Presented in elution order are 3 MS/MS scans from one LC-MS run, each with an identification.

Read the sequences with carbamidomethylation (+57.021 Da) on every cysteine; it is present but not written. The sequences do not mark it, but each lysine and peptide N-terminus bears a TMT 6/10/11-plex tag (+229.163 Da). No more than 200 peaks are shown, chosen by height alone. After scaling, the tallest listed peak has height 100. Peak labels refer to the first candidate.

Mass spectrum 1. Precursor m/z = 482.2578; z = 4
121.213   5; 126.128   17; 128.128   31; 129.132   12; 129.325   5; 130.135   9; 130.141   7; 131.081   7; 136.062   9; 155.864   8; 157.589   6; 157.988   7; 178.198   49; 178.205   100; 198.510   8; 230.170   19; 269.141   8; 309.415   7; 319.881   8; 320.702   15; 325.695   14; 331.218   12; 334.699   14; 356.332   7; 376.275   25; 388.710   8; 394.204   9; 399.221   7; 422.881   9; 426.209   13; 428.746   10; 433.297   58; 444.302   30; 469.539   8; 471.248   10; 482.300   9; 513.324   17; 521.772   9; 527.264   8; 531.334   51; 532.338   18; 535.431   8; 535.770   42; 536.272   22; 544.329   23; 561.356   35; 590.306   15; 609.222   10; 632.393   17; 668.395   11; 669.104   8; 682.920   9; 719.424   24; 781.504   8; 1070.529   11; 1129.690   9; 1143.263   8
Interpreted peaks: [(376.275, "y1 +K"), (433.297, "y2 +G"), (561.356, "y3 +Q"), (632.393, "y4 +A"), (719.424, "y5 +S"), (428.746, "y6++ +H"), (521.772, "y8++ +GE"), (331.218, "b1 +T"), (444.302, "b2 +I"), (531.334, "b3 +S"), (668.395, "b4 +H"), (334.699, "b4++"), (399.221, "b5++ +E"), (471.248, "b7++ +SG"), (1070.529, "b8 +E"), (535.770, "b8++"), (544.329, "y3-NH3"), (513.324, "b3-H2O"), (325.695, "b4-H2O++"), (230.170, "whole tag"), (126.128, "tag reporter"), (128.128, "tag reporter"), (129.132, "tag reporter"), (130.135, "tag reporter"), (130.141, "tag reporter"), (532.338, "b3 isotope"), (536.272, "b8++ isotope")]
Assignment: TISHESGEHSAQGK
Probability: 0.99
Calculated monoisotopic mass: 1925.0008 Da | Share of listed intensity explained: 59% | Protein's organism: Mus musculus | Precursor neutral mass: 1925.002 Da

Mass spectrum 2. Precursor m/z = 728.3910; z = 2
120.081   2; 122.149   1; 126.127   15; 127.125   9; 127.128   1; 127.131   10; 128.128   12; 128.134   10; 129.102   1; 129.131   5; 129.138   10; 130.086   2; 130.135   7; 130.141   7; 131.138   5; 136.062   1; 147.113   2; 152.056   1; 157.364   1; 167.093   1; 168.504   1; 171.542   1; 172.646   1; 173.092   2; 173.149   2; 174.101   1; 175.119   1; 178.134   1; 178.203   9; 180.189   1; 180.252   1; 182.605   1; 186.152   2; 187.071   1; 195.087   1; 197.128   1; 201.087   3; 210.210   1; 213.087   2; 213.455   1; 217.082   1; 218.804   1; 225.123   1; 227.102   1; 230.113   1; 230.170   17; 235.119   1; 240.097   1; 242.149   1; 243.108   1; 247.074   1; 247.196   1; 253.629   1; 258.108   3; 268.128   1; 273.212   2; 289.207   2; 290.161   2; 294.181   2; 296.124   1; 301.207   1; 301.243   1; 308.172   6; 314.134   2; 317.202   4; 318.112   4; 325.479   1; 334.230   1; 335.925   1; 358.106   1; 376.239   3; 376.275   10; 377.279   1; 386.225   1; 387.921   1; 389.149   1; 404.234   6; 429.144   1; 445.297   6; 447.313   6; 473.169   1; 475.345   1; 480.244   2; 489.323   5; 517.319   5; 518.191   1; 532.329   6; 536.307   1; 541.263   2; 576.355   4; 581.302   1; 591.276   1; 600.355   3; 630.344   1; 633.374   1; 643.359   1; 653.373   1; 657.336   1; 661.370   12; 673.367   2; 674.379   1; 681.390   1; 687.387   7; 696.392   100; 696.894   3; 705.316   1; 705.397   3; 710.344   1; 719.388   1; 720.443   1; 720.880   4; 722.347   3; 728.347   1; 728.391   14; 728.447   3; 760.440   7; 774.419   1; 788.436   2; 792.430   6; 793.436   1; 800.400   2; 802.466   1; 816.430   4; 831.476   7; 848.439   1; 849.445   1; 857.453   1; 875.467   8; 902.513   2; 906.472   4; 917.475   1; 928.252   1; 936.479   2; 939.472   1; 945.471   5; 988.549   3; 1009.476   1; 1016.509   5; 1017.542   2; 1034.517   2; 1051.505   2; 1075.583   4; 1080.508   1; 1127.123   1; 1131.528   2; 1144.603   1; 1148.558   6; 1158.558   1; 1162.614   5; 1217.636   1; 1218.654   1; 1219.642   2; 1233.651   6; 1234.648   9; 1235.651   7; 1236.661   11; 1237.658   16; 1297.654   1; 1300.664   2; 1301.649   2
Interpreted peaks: [(376.275, "y1 +K"), (447.313, "y2 +A"), (576.355, "y3 +E"), (705.397, "y4 +E"), (792.430, "y5 +S"), (939.472, "y6 +M[+15.9949]"), (317.202, "b1 +S"), (404.234, "b2 +S"), (517.319, "b3 +L"), (1009.476, "b7"), (1080.508, "b8 +A"), (687.387, "y4-H2O"), (774.419, "y5-H2O"), (875.467, "y6-CH4SO"), (988.549, "y7-CH4SO"), (1075.583, "y8-CH4SO"), (386.225, "b2-H2O"), (600.355, "b4-CH4SO"), (816.430, "b6-CH4SO"), (945.471, "b7-CH4SO"), (1016.509, "b8-CH4SO"), (289.207, "a1"), (376.239, "a2"), (489.323, "a3"), (696.392, "precursor-CH4SO++"), (719.388, "precursor-H2O++"), (728.391, "precursor++"), (230.170, "whole tag"), (126.127, "tag reporter"), (127.125, "tag reporter"), (127.128, "tag reporter"), (127.131, "tag reporter"), (128.128, "tag reporter"), (128.134, "tag reporter"), (129.131, "tag reporter"), (129.138, "tag reporter"), (130.135, "tag reporter"), (130.141, "tag reporter"), (131.138, "tag reporter"), (377.279, "y1 isotope"), (696.894, "precursor-CH4SO++ isotope"), (793.436, "y5 isotope")]
Assignment: SSLM[+15.9949]SEEAK
Probability: 0.99
Calculated monoisotopic mass: 1454.7692 Da | Share of listed intensity explained: 56% | Protein's organism: Mus musculus | Precursor neutral mass: 1454.767 Da

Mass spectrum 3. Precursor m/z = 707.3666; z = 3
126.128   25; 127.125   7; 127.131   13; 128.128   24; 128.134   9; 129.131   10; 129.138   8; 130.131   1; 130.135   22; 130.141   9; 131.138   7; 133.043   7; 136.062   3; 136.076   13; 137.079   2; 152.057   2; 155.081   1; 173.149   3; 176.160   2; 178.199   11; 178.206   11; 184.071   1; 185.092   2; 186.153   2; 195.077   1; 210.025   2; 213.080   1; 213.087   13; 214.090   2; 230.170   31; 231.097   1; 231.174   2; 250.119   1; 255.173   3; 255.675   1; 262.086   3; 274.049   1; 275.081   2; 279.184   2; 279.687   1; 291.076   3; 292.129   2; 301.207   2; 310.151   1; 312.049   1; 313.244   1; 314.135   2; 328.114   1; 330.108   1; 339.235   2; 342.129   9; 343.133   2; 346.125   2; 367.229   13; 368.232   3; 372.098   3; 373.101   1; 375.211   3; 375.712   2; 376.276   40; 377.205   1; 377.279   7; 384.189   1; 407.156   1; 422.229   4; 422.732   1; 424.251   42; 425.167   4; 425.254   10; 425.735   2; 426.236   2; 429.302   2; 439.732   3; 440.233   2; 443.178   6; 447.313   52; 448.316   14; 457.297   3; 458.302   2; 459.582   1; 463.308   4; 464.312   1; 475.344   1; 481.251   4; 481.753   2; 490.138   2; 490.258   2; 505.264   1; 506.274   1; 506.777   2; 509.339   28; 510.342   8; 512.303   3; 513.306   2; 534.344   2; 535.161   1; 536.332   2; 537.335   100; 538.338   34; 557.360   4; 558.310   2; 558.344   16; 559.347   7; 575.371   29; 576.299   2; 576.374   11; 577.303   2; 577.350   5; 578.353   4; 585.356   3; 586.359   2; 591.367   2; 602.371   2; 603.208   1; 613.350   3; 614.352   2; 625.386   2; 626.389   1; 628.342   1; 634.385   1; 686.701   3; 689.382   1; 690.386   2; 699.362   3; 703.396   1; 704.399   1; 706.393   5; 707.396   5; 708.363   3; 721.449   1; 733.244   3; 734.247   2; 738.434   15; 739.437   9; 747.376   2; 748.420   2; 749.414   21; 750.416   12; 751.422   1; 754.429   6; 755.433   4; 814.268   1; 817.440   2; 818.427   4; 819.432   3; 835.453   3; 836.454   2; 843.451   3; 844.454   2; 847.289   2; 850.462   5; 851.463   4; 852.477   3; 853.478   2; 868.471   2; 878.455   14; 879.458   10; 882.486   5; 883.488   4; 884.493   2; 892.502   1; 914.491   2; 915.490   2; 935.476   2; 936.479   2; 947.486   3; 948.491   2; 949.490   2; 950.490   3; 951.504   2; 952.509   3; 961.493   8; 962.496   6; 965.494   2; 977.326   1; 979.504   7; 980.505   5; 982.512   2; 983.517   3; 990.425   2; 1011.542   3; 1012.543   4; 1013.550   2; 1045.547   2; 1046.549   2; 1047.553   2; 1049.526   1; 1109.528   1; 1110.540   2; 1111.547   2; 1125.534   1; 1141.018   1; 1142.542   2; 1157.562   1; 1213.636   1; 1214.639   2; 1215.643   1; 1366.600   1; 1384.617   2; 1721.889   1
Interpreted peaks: [(376.276, "y1 +K"), (463.308, "y2 +S"), (577.350, "y3 +N"), (843.451, "y5 +HE"), (422.229, "y5++"), (914.491, "y6 +A"), (1011.542, "y7 +P"), (506.274, "y7++"), (377.205, "b1 +M[+15.9949]"), (505.264, "b2 +Q"), (576.299, "b3 +A"), (689.382, "b4 +L"), (818.427, "b5 +E"), (512.303, "b3-CH4SO"), (625.386, "b4-CH4SO"), (754.429, "b5-CH4SO"), (882.486, "b6-CH4SO"), (1045.547, "b7-CH4SO"), (1213.636, "b9-CH4SO"), (136.076, "imm. Y"), (230.170, "whole tag"), (126.128, "tag reporter"), (127.125, "tag reporter"), (127.131, "tag reporter"), (128.128, "tag reporter"), (128.134, "tag reporter"), (129.131, "tag reporter"), (129.138, "tag reporter"), (130.131, "tag reporter"), (130.135, "tag reporter"), (130.141, "tag reporter"), (131.138, "tag reporter"), (137.079, "imm. Y isotope"), (231.174, "whole tag isotope"), (377.279, "y1 isotope"), (422.732, "y5++ isotope"), (464.312, "y2 isotope"), (506.777, "y7++ isotope"), (513.306, "b3-CH4SO isotope"), (578.353, "y3 isotope"), (626.389, "b4-CH4SO isotope"), (755.433, "b5-CH4SO isotope"), (819.432, "b5 isotope"), (844.454, "y5 isotope"), (883.488, "b6-CH4SO isotope"), (884.493, "b6-CH4SO 2nd isotope"), (915.490, "y6 isotope"), (1012.543, "y7 isotope"), (1013.550, "y7 2nd isotope"), (1214.639, "b9-CH4SO isotope"), (1215.643, "b9-CH4SO 2nd isotope")]
Assignment: M[+15.9949]QALEQYPAHENSK
Probability: 0.90
Calculated monoisotopic mass: 2119.0774 Da | Share of listed intensity explained: 29% | Protein's organism: Mus musculus | Precursor neutral mass: 2119.078 Da

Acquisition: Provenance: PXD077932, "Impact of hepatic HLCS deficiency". Taxon: Mus musculus. Conditions of this sample: run type: fraction series; material: liver; genotype: Hlcs floxed; time: 24 h fasted; tmt mix: eGFP-injected control and iCre-injected Hlcs liver knockout; fraction: 17. enzyme=trypsin. Recorded with HCD fragmentation (instrument: Orbitrap Fusion Lumos).